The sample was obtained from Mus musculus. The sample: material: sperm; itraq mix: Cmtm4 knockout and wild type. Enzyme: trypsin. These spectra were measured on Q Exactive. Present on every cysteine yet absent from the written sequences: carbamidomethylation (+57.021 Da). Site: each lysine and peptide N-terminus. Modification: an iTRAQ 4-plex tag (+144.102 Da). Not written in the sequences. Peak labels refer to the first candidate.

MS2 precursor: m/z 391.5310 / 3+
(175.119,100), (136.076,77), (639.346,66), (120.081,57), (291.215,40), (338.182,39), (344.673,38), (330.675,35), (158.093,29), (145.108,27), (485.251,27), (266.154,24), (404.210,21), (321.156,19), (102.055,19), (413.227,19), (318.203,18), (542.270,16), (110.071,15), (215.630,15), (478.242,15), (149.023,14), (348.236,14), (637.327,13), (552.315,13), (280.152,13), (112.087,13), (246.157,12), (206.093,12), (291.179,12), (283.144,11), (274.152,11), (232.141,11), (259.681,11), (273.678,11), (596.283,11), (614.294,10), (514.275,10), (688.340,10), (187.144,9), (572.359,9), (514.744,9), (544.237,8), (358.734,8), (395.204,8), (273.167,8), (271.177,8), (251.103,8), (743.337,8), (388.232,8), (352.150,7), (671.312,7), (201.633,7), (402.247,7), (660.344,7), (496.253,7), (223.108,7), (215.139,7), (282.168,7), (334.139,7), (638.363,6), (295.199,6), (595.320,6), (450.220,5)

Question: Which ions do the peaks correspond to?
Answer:
y1 +R: 175.119
y2 +Y: 338.182
y3 +F: 485.251
y4 +E: 614.294
y5 +E: 743.337
y6++ +R: 450.220
b1 +E: 274.152
b2++ +R: 215.630
b3++ +E: 280.152
b4 +E: 688.340
b4++: 344.673
y1-NH3: 158.093
y2-NH3: 321.156
y4-H2O: 596.283
b2-NH3: 413.227
b3-NH3: 542.270
b4-NH3: 671.312
a1: 246.157
a4: 660.344
immonium E: 102.055
immonium R-NH3: 112.087
immonium F: 120.081
immonium Y: 136.076
whole tag: 145.108

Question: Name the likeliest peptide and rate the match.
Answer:
1) EREEFYR 99%